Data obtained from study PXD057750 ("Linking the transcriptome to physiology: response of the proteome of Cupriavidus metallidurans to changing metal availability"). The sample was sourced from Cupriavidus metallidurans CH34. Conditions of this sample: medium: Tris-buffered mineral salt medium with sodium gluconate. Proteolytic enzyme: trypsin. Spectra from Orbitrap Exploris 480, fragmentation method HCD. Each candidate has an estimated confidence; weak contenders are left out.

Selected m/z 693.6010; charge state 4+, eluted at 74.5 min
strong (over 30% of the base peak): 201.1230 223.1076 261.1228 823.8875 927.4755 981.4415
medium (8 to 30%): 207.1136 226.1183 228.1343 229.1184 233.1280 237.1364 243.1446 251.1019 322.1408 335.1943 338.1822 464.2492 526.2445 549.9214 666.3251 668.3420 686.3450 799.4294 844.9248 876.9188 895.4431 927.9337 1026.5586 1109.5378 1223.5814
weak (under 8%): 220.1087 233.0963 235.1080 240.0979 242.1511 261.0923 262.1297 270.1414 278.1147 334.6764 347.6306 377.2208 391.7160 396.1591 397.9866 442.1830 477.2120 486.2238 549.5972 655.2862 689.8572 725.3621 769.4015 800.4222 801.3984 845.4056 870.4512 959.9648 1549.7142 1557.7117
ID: K(cm)VGANASLQVVPYYNKPTQEGMYR
Conf.: medium
Neutral mass: 2770.375 Da
Fragment annotation:
338.1822  y2 +YR
526.2445  y4 +GM
655.2862  y5 +E
981.4415  y8 +PTQ
1109.5378  y9 +K
1223.5814  y10 +N
1549.7142  y12 +YY
823.8875  y13 2+ +P
549.5972  y13 3+
686.3450  b7
799.4294  b8 +L
464.2492  b9 2+ +Q
1026.5586  b10 +V
668.3420  b7-H2O
334.6764  b7-H2O 2+
228.1343  int. VGA
666.3251  int. PYYNK